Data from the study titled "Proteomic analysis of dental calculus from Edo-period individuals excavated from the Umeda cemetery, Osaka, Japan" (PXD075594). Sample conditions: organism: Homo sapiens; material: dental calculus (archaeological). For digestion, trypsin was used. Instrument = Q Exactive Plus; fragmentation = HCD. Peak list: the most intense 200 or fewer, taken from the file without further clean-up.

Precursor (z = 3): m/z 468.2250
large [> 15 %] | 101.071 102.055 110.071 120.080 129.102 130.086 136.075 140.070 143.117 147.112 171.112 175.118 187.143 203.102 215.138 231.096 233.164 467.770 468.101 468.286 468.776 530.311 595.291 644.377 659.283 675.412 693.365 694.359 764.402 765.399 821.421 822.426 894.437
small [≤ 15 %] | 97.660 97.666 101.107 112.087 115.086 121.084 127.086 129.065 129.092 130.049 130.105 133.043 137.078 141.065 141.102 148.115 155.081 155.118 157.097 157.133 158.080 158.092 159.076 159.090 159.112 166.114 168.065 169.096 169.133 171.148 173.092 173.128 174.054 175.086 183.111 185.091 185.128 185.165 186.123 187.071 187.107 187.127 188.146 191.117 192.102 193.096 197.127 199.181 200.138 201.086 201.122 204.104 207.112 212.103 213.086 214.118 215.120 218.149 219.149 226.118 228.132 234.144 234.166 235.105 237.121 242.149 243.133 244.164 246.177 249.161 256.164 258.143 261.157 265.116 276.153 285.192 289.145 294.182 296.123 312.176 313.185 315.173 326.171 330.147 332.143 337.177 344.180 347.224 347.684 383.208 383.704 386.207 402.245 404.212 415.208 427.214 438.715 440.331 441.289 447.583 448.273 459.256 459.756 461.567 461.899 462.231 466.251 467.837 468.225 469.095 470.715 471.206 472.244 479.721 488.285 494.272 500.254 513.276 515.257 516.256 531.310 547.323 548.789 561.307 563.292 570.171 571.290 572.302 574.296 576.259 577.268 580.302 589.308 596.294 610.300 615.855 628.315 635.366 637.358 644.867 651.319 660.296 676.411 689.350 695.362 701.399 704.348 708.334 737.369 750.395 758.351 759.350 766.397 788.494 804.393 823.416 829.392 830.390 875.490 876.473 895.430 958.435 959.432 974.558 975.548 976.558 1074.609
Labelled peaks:
mz,ion
175.118,y1+ +R
312.176,y2+ +H
383.208,y3+ +A
659.283,y5+ +EM[Oxidation]
330.147,y5++
758.351,y6+ +V
829.392,y7+ +A
958.435,y8+ +E
479.721,y8++
231.096,b2+ +TE
332.143,b3+ +T
158.092,y1-NH3+
466.251,y4-CH4SO+
595.291,y5-CH4SO+
694.359,y6-CH4SO+
765.399,y7-CH4SO+
894.437,y8-CH4SO+
470.715,y8-H2O++
471.206,y8-NH3++
213.086,b2-H2O+
427.214,b4-H2O+
203.102,a2+
468.225,precursor+++
102.055,E immonium
110.071,H immonium
112.087,R-NH3 immonium
204.104,a2+ M+1
596.294,y5-CH4SO+ M+1
695.362,y6-CH4SO+ M+1
759.350,y6+ M+1
766.397,y7-CH4SO+ M+1
830.390,y7+ M+1
959.432,y8+ M+1
Rank 1: TETLEAVEM[Oxidation]AHR (90%)
Elemental formula: C57H95N17O22S; Error: -1.9 ppm; Share of listed intensity explained: 19%; Bond coverage: 9 of 11; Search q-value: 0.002; Specificity: one end was not made by the enzyme